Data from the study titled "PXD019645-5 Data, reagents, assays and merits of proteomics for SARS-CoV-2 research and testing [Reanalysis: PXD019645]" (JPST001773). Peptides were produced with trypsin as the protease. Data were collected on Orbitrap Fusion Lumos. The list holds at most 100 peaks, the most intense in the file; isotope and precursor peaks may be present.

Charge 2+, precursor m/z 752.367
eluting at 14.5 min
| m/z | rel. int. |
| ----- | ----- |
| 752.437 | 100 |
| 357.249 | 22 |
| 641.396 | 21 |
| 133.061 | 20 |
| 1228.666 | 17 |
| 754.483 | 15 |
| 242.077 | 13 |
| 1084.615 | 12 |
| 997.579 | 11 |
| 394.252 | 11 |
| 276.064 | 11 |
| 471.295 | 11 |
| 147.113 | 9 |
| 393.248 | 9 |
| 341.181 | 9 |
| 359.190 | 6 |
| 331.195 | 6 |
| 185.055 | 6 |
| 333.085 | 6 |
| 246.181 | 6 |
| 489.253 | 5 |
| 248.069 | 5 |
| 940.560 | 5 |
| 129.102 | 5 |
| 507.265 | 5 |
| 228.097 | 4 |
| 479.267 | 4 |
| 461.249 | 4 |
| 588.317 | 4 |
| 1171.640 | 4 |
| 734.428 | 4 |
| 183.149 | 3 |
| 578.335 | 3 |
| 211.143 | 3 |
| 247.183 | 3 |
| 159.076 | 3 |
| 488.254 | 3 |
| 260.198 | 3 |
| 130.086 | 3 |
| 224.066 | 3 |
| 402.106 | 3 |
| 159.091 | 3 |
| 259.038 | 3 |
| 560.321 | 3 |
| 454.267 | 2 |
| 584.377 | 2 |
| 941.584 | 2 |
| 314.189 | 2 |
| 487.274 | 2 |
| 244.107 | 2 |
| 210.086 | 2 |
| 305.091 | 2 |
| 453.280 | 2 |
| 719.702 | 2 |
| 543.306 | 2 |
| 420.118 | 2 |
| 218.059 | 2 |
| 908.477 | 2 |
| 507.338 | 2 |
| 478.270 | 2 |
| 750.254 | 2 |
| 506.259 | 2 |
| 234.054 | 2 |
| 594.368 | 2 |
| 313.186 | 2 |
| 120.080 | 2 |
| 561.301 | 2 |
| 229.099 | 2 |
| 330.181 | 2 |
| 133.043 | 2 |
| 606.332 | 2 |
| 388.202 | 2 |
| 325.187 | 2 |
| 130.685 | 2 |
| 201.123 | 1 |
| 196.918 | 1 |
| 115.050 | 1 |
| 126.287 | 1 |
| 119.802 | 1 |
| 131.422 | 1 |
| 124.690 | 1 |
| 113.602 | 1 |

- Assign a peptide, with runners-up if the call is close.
  DC[+57.0215]GSSGWLGLNPLK - 0.99

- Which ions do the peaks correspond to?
  147.11 [y1], 260.20 [y2], 357.25 [y3], 471.30 [y4], 584.38 [y5], 641.40 [y6], 754.48 [y7], 940.56 [y8], 997.58 [y9], 1084.62 [y10], 1171.64 [y11], 1228.67 [y12], 276.06 [b2], 333.09 [b3], 420.12 [b4], 750.25 [b7], 129.10 [y1-H2O], 130.09 [y1-NH3], 453.28 [y4-H2O], 454.27 [y4-NH3], 606.33 [y12-NH3^2+], 402.11 [b4-H2O], 248.07 [a2], 305.09 [a3], 183.15 [internal-PL-CO], 211.14 [internal-PL], 218.06 [internal-C[+57.0215]G], 244.11 [internal-GW], 325.19 [internal-LNP], 133.04 [C(cam) immonium], 159.09 [W immonium]